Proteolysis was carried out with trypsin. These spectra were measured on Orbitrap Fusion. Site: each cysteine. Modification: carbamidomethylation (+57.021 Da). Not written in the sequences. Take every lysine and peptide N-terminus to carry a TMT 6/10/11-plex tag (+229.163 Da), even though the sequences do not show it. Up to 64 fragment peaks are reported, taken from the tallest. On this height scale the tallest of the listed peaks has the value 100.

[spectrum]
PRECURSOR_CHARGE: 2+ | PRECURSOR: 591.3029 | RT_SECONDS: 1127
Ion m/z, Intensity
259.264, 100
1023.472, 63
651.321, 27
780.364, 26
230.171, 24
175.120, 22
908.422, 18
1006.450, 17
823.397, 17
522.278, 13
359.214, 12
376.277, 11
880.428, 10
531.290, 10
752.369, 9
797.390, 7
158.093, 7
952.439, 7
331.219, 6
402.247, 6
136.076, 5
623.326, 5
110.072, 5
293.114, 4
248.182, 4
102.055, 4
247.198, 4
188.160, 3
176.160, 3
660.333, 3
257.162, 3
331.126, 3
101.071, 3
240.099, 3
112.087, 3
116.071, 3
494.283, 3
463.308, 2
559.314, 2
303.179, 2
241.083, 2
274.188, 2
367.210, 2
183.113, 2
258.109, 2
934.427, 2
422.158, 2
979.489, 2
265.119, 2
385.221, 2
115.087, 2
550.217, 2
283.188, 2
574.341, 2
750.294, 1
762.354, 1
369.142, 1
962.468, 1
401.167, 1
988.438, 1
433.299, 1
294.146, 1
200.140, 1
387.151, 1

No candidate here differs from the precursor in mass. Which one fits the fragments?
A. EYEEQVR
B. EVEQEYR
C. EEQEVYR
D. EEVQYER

Select A (EYEEQVR). Matched b and y ions by option: 11 for A, 3 for B, 3 for C and 3 for D.

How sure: 99%
What each peak is:
| m/z | ion |
|---|---|
| 101.07 | Q immonium |
| 102.06 | E immonium |
| 112.09 | R-NH3 immonium |
| 136.08 | Y immonium |
| 158.09 | y1-NH3+ |
| 175.12 | y1+ |
| 230.17 | tag ion |
| 257.16 | y2-NH3+ |
| 274.19 | y2+ |
| 331.22 | a1+ |
| 359.21 | b1+ |
| 369.14 | internal EEQ-H2O |
| 385.22 | y3-NH3+ |
| 387.15 | internal EEQ |
| 402.25 | y3+ |
| 422.16 | internal YEE |
| 494.28 | a2+ |
| 522.28 | b2+ |
| 531.29 | y4+ |
| 550.22 | internal YEEQ |
| 623.33 | a3+ |
| 651.32 | b3+ |
| 660.33 | y5+ |
| 752.37 | a4+ |
| 762.35 | b4-H2O+ |
| 780.36 | b4+ |
| 823.40 | y6+ |
| 880.43 | a5+ |
| 908.42 | b5+ |